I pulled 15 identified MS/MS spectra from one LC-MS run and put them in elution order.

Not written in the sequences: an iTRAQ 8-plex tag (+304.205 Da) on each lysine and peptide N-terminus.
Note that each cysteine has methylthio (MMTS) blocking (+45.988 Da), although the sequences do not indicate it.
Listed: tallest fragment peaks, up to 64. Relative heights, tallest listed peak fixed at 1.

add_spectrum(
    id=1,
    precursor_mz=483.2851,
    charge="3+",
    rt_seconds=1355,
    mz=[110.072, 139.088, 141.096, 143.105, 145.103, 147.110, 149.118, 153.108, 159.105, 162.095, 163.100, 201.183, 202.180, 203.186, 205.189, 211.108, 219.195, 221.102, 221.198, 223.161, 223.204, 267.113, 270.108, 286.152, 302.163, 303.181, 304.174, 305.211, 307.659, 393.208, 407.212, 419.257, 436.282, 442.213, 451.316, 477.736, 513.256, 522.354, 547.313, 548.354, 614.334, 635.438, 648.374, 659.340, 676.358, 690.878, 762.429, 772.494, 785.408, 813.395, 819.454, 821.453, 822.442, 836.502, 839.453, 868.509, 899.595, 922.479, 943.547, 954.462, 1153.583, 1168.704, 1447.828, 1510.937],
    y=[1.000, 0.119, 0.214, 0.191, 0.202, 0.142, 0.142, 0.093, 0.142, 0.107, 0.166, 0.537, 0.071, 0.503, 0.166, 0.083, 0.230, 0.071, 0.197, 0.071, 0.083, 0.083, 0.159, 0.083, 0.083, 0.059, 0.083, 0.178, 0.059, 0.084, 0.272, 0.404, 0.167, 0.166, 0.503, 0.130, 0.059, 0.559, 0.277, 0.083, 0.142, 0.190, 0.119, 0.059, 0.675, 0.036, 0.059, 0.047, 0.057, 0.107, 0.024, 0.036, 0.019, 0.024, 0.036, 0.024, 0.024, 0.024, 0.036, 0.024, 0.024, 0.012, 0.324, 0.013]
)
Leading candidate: NQEHIAK, probability 99%
Formula: C49[13C]14H106N18[15N]2O18; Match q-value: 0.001; Measured neutral mass: 1446.833 Da
Fragment annotation: 110.072 = immonium H, 676.358 = b3, 522.354 = y2, 451.316 = y1, 419.257 = b1, 547.313 = b2, 407.212 = b4++, 635.438 = y3, 305.211 = whole tag, 772.494 = y4

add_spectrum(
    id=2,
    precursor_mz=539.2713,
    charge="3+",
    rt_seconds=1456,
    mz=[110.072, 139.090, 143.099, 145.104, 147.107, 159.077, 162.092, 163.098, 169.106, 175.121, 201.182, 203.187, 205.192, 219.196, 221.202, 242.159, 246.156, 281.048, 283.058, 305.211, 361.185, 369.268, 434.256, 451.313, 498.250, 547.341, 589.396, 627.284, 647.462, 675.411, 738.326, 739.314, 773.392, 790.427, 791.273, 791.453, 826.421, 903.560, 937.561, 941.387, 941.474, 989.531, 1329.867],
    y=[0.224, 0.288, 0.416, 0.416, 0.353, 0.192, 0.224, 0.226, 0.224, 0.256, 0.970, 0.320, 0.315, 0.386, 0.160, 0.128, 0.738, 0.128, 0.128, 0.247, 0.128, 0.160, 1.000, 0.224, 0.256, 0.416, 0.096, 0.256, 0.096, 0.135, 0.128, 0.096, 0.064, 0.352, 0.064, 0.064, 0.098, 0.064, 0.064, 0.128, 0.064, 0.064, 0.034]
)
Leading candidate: ELQDAQEHDAR, probability 99%
Formula: C59[13C]7H106N21[15N]O25; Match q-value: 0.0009; Measured neutral mass: 1614.792 Da
Fragment annotation: 434.256 = b1, 246.156 = y2, 547.341 = b2, 790.427 = b4, 175.121 = y1, 498.250 = y4, 627.284 = y5, 110.072 = immonium H, 675.411 = b3, 361.185 = y3, 738.326 = y6-NH3, 773.392 = b4-NH3, 989.531 = b6

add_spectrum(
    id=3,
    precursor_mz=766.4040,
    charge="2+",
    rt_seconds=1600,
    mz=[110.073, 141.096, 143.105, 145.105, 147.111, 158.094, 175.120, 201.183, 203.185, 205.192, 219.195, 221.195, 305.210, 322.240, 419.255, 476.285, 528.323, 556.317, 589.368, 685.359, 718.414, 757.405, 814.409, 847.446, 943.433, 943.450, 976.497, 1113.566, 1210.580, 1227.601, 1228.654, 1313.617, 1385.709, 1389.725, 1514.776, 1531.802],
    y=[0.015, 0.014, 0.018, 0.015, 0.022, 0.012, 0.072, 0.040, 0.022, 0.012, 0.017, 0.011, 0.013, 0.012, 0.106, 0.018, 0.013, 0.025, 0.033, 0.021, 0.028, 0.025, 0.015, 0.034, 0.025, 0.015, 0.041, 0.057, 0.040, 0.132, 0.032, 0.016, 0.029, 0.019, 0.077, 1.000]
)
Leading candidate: NHEEEISTLR, probability 99%
Formula: C57[13C]7H106N19[15N]O23; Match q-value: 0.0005; Measured neutral mass: 1530.793 Da
Fragment annotation: 1531.802 = precursor, 1227.601 = b8-NH3, 419.255 = b1, 175.120 = y1, 1113.566 = y9, 976.497 = y8, 847.446 = y7, 589.368 = y5, 718.414 = y6, 556.317 = b2, 757.405 = precursor-H2O++, 685.359 = b3, 476.285 = y4, 814.409 = b4, 943.450 = b5, 110.073 = immonium H, 528.323 = a2, 158.094 = y1-NH3

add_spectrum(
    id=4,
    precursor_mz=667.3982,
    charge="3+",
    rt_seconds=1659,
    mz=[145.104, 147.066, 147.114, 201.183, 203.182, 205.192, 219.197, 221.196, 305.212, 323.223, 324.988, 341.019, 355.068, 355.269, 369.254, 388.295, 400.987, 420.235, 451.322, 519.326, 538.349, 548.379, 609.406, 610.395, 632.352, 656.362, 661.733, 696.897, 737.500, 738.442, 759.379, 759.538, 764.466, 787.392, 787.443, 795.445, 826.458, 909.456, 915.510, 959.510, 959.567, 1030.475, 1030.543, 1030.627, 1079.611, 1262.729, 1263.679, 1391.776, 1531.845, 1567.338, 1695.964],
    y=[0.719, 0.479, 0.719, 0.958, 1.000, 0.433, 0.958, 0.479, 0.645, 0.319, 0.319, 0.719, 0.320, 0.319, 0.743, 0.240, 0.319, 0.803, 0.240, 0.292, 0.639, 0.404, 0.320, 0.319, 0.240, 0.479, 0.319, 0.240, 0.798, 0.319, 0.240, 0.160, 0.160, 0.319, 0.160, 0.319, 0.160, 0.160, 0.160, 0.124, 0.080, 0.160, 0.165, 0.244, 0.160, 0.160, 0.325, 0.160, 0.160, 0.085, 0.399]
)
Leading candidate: KPSGLNGEASK, probability 95%
Formula: C66[13C]21H150N23[15N]3O26; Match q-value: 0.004; Measured neutral mass: 1999.173 Da
Fragment annotation: 737.500 = b1, 369.254 = b1++, 305.212 = whole tag, 538.349 = y2, 1263.679 = y10, 661.733 = precursor-NH3+++, 738.442 = y4, 795.445 = y5, 451.322 = y1, 632.352 = y10++, 1079.611 = y8, 1531.845 = b10-H2O

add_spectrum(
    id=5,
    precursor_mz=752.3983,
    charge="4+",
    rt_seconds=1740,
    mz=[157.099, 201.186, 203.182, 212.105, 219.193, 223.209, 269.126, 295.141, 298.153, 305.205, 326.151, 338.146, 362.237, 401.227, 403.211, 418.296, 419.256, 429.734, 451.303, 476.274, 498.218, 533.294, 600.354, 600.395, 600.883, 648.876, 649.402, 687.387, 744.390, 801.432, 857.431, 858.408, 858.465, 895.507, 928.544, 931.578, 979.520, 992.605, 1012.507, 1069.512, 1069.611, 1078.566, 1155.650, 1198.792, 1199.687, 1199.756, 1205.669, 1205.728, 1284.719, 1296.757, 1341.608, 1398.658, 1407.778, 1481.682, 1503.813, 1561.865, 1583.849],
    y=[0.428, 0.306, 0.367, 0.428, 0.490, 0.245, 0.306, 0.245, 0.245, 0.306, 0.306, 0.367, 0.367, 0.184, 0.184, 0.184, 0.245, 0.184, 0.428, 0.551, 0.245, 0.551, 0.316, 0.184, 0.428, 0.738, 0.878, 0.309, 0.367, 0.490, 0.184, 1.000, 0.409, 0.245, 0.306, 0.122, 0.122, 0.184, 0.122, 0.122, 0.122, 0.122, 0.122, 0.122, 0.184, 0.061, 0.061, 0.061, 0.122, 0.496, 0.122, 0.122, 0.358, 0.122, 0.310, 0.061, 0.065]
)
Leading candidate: GGGGPGGGGPGGGSAGGPSQPPGGGGPGIRK, probability 90%
Formula: C112[13C]14H204N42[15N]2O41; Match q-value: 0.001; Measured neutral mass: 3005.564 Da
Fragment annotation: 648.876 = y11++, 476.274 = b3, 533.294 = b4, 1296.757 = y11, 362.237 = b1, 744.390 = b7, 1407.778 = y12-NH3, 600.354 = y10++, 419.256 = b2, 1199.687 = y10, 931.578 = y6, 1012.507 = b11, 1069.512 = b12, 1398.658 = b17

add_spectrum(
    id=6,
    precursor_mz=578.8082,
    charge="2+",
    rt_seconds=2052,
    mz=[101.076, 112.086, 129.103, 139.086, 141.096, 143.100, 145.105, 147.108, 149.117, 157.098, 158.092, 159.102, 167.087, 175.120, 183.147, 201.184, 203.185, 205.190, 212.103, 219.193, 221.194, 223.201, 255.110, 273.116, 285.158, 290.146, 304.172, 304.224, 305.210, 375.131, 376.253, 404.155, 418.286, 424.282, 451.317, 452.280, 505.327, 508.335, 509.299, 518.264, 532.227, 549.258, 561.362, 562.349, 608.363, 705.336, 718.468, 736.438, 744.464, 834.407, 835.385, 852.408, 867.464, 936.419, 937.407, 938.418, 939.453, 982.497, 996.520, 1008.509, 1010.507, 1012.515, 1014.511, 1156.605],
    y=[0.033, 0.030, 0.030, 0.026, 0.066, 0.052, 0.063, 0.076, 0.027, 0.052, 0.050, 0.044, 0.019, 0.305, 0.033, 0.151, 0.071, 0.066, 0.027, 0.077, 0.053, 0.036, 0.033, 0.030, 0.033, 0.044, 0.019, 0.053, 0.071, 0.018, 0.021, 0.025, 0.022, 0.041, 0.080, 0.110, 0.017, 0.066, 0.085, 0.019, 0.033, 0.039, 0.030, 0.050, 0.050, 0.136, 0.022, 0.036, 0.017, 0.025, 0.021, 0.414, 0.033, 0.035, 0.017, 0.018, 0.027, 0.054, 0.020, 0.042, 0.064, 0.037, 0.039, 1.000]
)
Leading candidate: FGVQMDR, probability 99%
Formula: C43[13C]7H81N14[15N]O14S; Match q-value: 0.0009; Measured neutral mass: 1155.602 Da
Fragment annotation: 1156.605 = precursor, 175.120 = y1, 705.336 = y6, 452.280 = b1, 509.299 = b2, 305.210 = whole tag, 982.497 = b6, 158.092 = y1-NH3, 608.363 = b3, 290.146 = y2, 424.282 = a1, 736.438 = b4, 532.227 = y4-NH3, 285.158 = int(GVQ), 867.464 = b5, 112.086 = immonium R-NH3, 273.116 = y2-NH3, 404.155 = y3-NH3, 375.131 = int(QMD)

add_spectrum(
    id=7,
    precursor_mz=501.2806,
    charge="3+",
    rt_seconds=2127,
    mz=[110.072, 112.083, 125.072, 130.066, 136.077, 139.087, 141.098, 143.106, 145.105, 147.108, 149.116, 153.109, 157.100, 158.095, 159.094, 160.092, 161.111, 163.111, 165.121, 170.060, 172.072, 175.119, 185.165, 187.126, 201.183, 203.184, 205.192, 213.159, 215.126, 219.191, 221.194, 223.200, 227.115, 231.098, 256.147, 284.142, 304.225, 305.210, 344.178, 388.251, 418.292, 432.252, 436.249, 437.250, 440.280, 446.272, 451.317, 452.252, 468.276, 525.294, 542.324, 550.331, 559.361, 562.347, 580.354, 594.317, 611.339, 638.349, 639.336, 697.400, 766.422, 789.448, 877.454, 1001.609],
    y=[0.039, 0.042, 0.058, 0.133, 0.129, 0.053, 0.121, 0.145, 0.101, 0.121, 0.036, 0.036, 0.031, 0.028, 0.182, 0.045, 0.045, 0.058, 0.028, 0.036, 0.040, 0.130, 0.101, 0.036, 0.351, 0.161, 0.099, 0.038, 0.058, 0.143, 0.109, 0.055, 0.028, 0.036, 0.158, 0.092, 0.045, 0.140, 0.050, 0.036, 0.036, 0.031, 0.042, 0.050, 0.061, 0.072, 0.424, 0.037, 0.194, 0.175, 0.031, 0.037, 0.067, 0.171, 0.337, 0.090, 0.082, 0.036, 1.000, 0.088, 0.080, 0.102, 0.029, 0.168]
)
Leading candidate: YGNPWEK, probability 95%
Formula: C56[13C]14H104N16[15N]2O18; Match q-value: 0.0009; Measured neutral mass: 1500.820 Da
Fragment annotation: 639.336 = b3, 451.317 = y1, 580.354 = y2, 468.276 = b1, 159.094 = immonium W, 525.294 = b2, 562.347 = y2-H2O, 305.210 = whole tag, 136.077 = immonium Y, 611.339 = a3, 440.280 = a1, 172.072 = int(GN), 432.252 = y4++

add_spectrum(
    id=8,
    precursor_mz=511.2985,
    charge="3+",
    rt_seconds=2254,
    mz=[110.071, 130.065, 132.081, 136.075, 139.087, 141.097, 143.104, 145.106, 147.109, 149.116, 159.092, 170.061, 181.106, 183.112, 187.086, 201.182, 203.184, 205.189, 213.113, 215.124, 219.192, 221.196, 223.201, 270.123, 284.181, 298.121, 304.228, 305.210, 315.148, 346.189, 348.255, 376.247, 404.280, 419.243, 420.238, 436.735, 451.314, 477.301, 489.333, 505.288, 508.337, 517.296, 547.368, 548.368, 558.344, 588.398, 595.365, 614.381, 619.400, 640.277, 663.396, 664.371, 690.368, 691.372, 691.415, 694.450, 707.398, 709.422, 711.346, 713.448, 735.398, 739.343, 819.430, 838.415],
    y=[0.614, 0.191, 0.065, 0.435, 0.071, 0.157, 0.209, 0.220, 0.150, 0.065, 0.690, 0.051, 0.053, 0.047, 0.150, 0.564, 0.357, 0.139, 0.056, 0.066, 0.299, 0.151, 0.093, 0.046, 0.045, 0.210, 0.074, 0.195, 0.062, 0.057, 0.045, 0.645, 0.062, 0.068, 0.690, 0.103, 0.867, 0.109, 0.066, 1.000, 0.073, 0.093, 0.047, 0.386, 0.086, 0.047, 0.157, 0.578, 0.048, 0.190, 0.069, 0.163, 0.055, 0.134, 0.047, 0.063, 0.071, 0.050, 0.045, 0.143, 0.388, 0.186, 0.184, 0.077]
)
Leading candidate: AEWQVYK, probability 99%
Formula: C58[13C]14H110N16[15N]2O18; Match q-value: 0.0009; Measured neutral mass: 1530.874 Da
Fragment annotation: 505.288 = b2, 451.314 = y1, 159.092 = immonium W, 376.247 = b1, 614.381 = y2, 136.075 = immonium Y, 305.210 = whole tag, 819.430 = b4, 713.448 = y3, 691.372 = b3, 477.301 = a2, 348.255 = a1

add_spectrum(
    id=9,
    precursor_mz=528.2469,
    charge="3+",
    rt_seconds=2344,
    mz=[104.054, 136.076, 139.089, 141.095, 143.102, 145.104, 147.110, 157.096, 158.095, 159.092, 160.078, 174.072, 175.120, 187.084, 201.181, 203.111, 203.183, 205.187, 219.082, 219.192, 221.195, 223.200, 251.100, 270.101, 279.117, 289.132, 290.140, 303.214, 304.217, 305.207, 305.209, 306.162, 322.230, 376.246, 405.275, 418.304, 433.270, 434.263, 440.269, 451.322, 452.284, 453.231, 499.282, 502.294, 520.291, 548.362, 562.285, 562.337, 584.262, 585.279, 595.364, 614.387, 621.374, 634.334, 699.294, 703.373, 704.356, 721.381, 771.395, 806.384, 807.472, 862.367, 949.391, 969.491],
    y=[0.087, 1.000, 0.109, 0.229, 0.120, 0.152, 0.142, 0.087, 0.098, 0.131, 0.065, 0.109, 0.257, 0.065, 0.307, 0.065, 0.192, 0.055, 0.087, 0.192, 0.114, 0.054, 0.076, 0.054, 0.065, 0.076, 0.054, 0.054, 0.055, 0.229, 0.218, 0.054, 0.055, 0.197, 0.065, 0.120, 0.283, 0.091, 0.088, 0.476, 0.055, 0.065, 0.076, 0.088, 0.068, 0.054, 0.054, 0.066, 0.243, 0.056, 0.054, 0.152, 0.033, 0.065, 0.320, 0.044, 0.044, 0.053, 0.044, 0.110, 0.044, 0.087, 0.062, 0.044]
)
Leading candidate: QSNSYDMFMR, probability 99%
Formula: C60[13C]7H103N18[15N]O21S2; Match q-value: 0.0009; Measured neutral mass: 1581.719 Da
Fragment annotation: 136.076 = immonium Y, 699.294 = y5, 433.270 = b1, 175.120 = y1, 584.262 = y4, 158.095 = y1-NH3, 502.294 = b2-H2O, 862.367 = y6, 104.054 = immonium M, 289.132 = y2-NH3, 405.275 = a1, 453.231 = y3, 634.334 = b3, 949.391 = y7, 306.162 = y2, 721.381 = b4, 703.373 = b4-H2O, 704.356 = b4-NH3

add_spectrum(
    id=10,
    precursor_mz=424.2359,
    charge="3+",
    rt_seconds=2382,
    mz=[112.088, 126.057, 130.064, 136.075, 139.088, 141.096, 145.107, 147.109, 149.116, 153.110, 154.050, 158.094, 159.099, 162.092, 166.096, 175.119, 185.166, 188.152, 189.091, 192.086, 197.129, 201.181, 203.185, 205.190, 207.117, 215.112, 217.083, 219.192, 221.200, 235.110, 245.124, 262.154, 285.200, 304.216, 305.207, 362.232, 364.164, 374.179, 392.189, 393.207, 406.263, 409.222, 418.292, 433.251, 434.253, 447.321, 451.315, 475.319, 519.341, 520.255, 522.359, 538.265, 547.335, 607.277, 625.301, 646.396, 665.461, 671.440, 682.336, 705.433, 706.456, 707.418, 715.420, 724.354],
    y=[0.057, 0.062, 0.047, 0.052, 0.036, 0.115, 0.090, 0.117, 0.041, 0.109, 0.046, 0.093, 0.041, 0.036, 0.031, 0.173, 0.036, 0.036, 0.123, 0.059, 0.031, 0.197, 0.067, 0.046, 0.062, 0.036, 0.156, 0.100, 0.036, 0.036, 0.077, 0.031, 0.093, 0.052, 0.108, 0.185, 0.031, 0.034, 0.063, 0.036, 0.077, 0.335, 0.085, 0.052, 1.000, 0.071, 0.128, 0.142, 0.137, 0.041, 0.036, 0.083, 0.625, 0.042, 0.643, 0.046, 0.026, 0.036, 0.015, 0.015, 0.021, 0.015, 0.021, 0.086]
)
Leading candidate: ELVSEFSR, probability 99%
Formula: C49[13C]7H91N14[15N]O18; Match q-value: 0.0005; Measured neutral mass: 1269.686 Da
Fragment annotation: 434.253 = b1, 625.301 = y5, 547.335 = b2, 409.222 = y3, 175.119 = y1, 217.083 = int(SE), 519.341 = a2, 158.094 = y1-NH3, 724.354 = y6, 538.265 = y4, 406.263 = a1, 245.124 = y2-NH3, 392.189 = y3-NH3, 112.088 = immonium R-NH3, 646.396 = b3, 607.277 = y5-H2O, 520.255 = y4-H2O, 235.110 = int(FS), 262.154 = y2, 715.420 = b4-H2O

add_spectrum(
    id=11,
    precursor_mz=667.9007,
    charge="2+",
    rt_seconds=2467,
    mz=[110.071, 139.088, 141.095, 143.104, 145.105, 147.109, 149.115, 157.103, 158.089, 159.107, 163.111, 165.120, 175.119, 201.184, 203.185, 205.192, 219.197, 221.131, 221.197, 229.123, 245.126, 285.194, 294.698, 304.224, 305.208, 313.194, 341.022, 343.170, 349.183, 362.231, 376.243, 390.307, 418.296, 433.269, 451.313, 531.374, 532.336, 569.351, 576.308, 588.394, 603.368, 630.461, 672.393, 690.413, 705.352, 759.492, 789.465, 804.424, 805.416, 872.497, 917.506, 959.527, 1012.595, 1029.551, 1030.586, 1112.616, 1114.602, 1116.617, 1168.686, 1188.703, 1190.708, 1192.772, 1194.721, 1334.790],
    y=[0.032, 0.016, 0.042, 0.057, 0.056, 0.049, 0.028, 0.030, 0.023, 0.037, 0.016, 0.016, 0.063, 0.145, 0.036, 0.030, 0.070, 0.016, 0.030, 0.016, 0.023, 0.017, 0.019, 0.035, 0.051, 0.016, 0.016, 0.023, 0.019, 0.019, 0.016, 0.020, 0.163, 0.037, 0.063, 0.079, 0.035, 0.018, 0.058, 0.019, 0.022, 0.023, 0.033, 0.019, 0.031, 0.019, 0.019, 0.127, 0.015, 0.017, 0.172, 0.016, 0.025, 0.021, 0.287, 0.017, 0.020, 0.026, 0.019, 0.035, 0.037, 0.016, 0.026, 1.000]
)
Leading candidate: LIVENLSSR, probability 99%
Formula: C51[13C]7H103N16[15N]O18; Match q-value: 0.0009; Measured neutral mass: 1333.787 Da
Fragment annotation: 1334.790 = precursor, 917.506 = y8, 418.296 = b1, 804.424 = y7, 531.374 = b2, 175.119 = y1, 576.308 = y5, 705.352 = y6, 245.126 = y2-NH3, 390.307 = a1, 759.492 = b4, 349.183 = y3

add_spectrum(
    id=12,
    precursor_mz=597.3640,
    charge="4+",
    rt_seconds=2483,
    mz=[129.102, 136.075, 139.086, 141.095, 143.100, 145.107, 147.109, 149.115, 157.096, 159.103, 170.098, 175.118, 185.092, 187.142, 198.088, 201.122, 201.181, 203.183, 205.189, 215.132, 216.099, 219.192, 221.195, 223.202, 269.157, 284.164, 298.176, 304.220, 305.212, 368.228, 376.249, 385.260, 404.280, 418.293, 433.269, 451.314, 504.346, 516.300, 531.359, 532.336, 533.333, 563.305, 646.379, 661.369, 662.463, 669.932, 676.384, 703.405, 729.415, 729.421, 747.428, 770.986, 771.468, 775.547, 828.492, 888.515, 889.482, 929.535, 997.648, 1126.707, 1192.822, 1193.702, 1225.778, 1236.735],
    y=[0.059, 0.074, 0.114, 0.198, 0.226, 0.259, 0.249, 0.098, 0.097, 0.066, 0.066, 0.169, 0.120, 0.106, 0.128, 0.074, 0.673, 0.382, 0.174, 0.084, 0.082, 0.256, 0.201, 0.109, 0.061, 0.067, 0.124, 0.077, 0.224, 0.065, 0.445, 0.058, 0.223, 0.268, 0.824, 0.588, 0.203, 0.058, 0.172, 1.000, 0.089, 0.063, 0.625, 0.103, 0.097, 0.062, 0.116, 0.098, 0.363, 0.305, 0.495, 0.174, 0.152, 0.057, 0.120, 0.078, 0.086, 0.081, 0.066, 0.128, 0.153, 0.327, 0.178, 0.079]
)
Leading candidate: AGVNTVTTLVENKK, probability 99%
Formula: C84[13C]21H184N27[15N]3O31; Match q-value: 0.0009; Measured neutral mass: 2385.427 Da
Fragment annotation: 532.336 = b3, 433.269 = b2, 646.379 = b4, 451.314 = y1, 747.428 = b5, 376.249 = b1, 729.421 = b5-H2O, 305.212 = whole tag, 504.346 = a3, 1225.778 = y5, 770.986 = y8++, 198.088 = int(NT-H2O), 1126.707 = y4, 828.492 = b6-H2O, 157.096 = int(GV), 216.099 = int(NT), 929.535 = b7-H2O, 201.122 = int(TV), 997.648 = y3, 669.932 = y6++, 129.102 = int(GV-CO)

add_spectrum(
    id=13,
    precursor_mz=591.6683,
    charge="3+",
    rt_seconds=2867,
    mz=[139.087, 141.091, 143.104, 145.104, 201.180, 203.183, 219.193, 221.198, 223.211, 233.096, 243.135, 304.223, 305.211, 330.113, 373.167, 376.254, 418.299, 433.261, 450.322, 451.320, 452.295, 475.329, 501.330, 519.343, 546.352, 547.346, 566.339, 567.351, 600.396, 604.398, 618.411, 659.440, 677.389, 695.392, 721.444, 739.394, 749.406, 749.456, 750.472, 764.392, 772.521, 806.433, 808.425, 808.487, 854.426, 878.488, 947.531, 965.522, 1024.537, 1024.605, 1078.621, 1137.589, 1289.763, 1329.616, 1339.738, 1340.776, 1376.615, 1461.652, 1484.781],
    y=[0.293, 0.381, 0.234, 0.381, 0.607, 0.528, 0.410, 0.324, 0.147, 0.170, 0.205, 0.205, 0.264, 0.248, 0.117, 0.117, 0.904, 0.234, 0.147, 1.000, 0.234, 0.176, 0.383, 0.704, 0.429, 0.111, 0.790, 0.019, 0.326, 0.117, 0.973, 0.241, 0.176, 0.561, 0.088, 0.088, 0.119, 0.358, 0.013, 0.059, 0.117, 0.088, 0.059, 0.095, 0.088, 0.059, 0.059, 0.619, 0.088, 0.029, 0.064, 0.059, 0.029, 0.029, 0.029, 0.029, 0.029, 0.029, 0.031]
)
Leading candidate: LTVMTDLEDK, probability 99%
Formula: C63[13C]14H133N17[15N]2O25S; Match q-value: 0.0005; Measured neutral mass: 1771.983 Da
Fragment annotation: 451.320 = y1, 618.411 = b3, 418.299 = b1, 566.339 = y2, 519.343 = b2, 965.522 = b6, 695.392 = y3, 501.330 = b2-H2O, 749.456 = b4, 600.396 = b3-H2O, 305.211 = whole tag, 243.135 = int(LE), 677.389 = y3-H2O, 233.096 = int(MT), 808.487 = y4, 1024.537 = y6, 1078.621 = b7, 947.531 = b6-H2O, 1137.589 = y7-H2O

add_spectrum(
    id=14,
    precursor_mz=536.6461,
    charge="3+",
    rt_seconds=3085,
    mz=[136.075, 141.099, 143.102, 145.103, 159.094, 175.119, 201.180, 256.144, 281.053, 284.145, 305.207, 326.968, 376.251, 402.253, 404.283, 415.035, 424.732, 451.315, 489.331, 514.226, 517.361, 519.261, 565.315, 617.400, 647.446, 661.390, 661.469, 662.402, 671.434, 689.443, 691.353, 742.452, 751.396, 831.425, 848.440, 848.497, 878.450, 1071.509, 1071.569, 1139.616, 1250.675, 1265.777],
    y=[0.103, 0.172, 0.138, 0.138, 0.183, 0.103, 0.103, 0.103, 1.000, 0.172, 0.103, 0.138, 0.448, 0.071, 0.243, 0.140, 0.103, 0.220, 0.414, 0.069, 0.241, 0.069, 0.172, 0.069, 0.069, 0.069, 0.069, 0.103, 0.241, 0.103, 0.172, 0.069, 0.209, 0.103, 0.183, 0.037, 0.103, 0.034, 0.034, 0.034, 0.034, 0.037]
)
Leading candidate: ALLSAPWYLNR, probability 99%
Formula: C69[13C]7H118N19[15N]O18; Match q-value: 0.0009; Measured neutral mass: 1606.916 Da
Fragment annotation: 376.251 = b1, 489.331 = b2, 671.434 = b4-H2O, 751.396 = y5, 848.440 = y6, 159.094 = immonium W, 565.315 = y4, 136.075 = immonium Y, 175.119 = y1, 424.732 = y6++, 689.443 = b4, 831.425 = y6-NH3, 402.253 = y3

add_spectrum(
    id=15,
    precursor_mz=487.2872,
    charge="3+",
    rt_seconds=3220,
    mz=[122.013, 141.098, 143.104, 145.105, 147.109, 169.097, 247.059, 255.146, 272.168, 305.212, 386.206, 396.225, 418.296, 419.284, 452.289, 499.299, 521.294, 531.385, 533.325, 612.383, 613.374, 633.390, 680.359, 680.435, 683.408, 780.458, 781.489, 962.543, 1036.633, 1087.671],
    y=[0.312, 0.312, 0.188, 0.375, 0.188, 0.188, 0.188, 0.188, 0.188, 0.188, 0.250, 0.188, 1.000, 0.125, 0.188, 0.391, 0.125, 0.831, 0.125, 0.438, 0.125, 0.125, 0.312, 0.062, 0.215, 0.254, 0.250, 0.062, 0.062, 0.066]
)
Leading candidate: LICPAILNPR, probability 99%
Formula: C58[13C]7H114N17[15N]O15S2; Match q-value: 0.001; Measured neutral mass: 1458.840 Da
Fragment annotation: 418.296 = b1, 531.385 = b2, 612.383 = y5, 499.299 = y4, 780.458 = y7, 683.408 = y6, 169.097 = int(PA), 247.059 = int(CP), 255.146 = y2-NH3, 272.168 = y2, 305.212 = whole tag

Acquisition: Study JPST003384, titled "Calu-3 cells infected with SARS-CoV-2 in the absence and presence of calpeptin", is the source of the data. Organism: Homo sapiens. Cell lysate proteins digested and fractionated (apparently cation exchange, CEX fractions); 85 min LC gradient on a TripleTOF 5600. Sample details: strain: Calu-3; material: cells. Digest: trypsin. Acquisition was done on TripleTOF 5600.